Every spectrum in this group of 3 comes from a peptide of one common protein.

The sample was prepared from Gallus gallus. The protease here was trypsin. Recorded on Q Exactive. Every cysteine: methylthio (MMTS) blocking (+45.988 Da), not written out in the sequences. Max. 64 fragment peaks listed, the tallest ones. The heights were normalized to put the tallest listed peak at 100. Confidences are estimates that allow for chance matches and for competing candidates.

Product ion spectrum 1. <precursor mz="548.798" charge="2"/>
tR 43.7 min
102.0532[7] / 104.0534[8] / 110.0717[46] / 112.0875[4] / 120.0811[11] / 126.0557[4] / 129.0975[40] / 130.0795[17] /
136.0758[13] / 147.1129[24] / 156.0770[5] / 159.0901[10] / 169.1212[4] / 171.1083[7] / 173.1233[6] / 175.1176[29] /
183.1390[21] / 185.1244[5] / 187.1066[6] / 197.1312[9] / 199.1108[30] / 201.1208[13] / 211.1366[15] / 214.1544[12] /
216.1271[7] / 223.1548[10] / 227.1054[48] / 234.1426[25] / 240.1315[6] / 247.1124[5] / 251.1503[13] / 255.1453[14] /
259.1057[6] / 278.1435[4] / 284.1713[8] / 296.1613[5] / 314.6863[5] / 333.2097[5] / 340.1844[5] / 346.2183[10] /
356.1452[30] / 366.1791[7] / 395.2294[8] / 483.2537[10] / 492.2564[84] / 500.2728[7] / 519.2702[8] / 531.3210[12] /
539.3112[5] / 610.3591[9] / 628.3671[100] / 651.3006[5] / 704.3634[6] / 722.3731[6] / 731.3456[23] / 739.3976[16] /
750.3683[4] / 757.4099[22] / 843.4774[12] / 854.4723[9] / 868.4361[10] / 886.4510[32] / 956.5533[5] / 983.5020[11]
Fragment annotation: 147.1129 y1; 234.1426 y2; 333.2097 y3; 628.3671 y6; 314.6863 y6++; 757.4099 y7; 886.4510 y8; 983.5020 y9; 492.2564 y9++; 340.1844 b3; 610.3591 y6-H2O; 739.3976 y7-H2O; 868.4361 y8-H2O; 483.2537 y9-H2O++; 296.1613 int(PPT); 356.1452 int(PEE); 395.2294 int(PPTV); 651.3006 int(PEEPPT)
Top hit: LPEEPPTVSK
Estimated confidence: 0.99
Also possible: -

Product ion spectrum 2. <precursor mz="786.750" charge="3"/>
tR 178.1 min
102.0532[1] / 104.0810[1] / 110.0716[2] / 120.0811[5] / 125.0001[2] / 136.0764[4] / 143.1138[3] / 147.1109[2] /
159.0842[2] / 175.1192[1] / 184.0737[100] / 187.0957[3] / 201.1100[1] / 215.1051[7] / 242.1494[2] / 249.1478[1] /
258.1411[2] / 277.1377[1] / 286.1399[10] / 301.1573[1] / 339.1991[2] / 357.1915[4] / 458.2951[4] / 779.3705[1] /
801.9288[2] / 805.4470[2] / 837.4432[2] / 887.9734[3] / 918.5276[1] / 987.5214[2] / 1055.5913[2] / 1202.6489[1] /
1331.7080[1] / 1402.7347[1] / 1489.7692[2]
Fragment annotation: 147.1109 y1; 458.2951 y4; 805.4470 y7; 918.5276 y8; 1055.5913 y9; 1202.6489 y10; 1331.7080 y11; 1402.7347 y12; 1489.7692 y13; 801.9288 y14++; 837.4432 y15++; 887.9734 y16++; 987.5214 y18++; 215.1051 b2; 286.1399 b3; 258.1411 a3; 242.1494 int(AVA); 110.0716 imm(H); 120.0811 imm(F)
Top hit: VDAVAQTALSAEFHIEAFPTLK
Estimated confidence: 0.99
Also possible: -

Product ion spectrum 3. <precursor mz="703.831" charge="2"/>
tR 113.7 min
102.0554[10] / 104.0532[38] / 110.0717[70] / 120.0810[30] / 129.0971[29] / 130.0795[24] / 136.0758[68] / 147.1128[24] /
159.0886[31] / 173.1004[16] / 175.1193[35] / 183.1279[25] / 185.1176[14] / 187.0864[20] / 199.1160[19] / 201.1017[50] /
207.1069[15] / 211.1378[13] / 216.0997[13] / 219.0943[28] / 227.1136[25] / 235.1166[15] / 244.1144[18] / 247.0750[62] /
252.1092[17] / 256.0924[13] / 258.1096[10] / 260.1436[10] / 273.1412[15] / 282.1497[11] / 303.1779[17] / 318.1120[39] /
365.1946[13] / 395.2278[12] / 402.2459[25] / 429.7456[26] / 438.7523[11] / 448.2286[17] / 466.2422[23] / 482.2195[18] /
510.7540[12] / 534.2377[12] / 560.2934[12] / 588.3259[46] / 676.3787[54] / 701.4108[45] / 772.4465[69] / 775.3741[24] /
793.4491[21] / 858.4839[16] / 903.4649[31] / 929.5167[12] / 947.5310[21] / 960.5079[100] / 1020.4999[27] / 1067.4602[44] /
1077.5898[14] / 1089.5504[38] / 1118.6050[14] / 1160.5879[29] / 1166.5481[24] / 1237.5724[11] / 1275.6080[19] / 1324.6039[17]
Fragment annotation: 175.1193 y1; 303.1779 y2; 402.2459 y3; 588.3259 y4; 701.4108 y5; 772.4465 y6; 960.5079 y8; 1089.5504 y9; 1160.5879 y10; 1275.6080 y11; 247.0750 b2; 318.1120 b3; 258.1096 int(AEG); 102.0554 imm(E); 104.0532 imm(M)
Top hit: MDAEGMALWVQR
Estimated confidence: 0.99
Also possible: -

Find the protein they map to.
protein disulfide-isomerase (PDIA2, A0A1D5PKM6).

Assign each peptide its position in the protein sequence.
VDAVAQTALSAEFHIEAFPTLK (113-134), MDAEGMALWVQR (151-162), LPEEPPTVSK (509-518).

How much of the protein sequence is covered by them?
8% (44 of 539 residues).